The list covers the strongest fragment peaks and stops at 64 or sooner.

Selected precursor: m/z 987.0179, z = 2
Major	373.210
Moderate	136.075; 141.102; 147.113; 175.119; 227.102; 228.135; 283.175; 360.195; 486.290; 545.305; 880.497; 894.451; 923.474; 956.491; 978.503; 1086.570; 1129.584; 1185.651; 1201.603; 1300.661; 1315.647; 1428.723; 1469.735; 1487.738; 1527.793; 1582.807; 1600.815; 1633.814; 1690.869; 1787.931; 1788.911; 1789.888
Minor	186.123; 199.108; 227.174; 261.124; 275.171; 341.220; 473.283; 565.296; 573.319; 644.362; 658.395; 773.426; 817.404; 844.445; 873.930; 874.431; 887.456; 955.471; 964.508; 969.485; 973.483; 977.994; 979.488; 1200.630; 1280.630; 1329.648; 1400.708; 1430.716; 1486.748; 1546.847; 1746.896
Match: K[Carbamidomethyl]PYVLNDLEAEASLPEK, leaning / [Carbamidomethyl]-KPYVLNDLEAEASLPEK, doubtful
Protein match: Nucleolar protein 16 (NOP16, Q9Y3C1) | Protein positions: 90-106 | Neutral mass: 1972.021 Da
Matched peaks (top candidate): 147.113 [y1]; 373.210 [y3]; 486.290 [y4]; 573.319 [y5]; 644.362 [y6]; 844.445 [y8]; 973.483 [y9]; 1086.570 [y10]; 1201.603 [y11]; 1315.647 [y12]; 1428.723 [y13]; 1527.793 [y14]; 1690.869 [y15]; 1787.931 [y16]; 894.451 [y16^2]; 283.175 [b2]; 545.305 [b4]; 658.395 [b5]; 887.456 [b7]; 1129.584 [b9]; 565.296 [b9^2]; 1200.630 [b10]; 1329.648 [b11]; 1400.708 [b12]; 1487.738 [b13]; 1600.815 [b14]; 955.471 [y9-18]; 1469.735 [b13-18]; 1582.807 [b14-18]; 977.994 [parent-18^2]; 978.503 [parent-17^2]; 199.108 [internal-PE-28]; 227.102 [internal-PE]; 228.135 [internal-LN]; 261.124 [internal-PY]; 360.195 [internal-PYV]; 136.075 [imm. Y]

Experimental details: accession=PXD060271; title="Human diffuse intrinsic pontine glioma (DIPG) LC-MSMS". Sample species: Homo sapiens. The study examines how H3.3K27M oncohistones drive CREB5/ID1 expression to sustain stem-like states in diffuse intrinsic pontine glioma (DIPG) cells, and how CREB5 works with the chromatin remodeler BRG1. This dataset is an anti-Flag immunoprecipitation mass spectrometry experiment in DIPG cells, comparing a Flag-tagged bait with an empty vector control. Sample details: material: cells; extract: anti-Flag immunoprecipitation. Protease used: trypsin. Instrument = Q Exactive HF; fragmentation = HCD.